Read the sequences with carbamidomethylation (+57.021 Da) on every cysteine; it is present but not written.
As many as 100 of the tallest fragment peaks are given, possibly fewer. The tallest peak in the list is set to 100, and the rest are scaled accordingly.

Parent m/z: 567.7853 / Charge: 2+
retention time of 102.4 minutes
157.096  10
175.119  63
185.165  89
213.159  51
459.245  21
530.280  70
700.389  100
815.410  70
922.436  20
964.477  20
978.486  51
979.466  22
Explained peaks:
175.119,y1
459.245,y3
530.280,y4
700.389,y6
815.410,y7
978.486,y8
157.096,b2
Suggested sequence: GVYDGLAFHR (near certain)
Calculated mass: 1133.5618 Da; Precursor mass error: -5.1 ppm; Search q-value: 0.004; Order not fixed by the main ion series: G1-V2, G5-L6, F8-H9

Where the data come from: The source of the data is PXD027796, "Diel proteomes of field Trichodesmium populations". Hand-picked colonies rinsed in filtered seawater, collected on 0.2 µm filters and flash frozen; SDS protein extraction, tube-gel trypsin digestion; 4 h C18 nanoLC gradient on a Q Exactive HF, MS1 m/z 380-1280, data-dependent acquisition. Conditions of this sample: organism: Trichodesmium; material: colonies of mixed morphology; setting: open ocean surface, subtropical Atlantic; extract: SDS protein extract, tryptic digest. The proteins had been digested by trypsin. Spectra were acquired on Q Exactive HF.